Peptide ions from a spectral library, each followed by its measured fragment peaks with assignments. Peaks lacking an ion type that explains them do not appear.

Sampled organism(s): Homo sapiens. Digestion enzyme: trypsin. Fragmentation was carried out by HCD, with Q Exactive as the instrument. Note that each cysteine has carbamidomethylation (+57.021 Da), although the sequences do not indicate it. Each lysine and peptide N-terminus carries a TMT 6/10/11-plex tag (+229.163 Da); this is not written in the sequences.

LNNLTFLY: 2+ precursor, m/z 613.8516
(120.081;72) <Imm-F>
(136.076;14) <Imm-Y>
(182.081;14) <y1>
(221.129;7) <internal-TF-28>
(229.093;1) <internal-NN>
(230.170;21) <cleaved tag>
(233.165;13) <internal-FL-28>
(249.123;2) <internal-TF>
(261.160;2) <internal-FL>
(295.166;10) <y2>
(315.259;7) <a1>
(342.178;1) <internal-NNL>
(343.254;20) <b1>
(429.303;2) <a2>
(457.297;30) <b2>
(543.345;16) <a3>
(554.315;5) <b3-17>
(571.340;100) <b3>
(656.429;22) <a4>
(684.424;46) <b4>
(757.475;7) <a5>
(767.461;84) <b5-18>
(785.472;68) <b5>
(904.544;16) <a6>
(914.527;10) <b6-18>
(932.541;14) <b6>
Match confidence: confident, 99%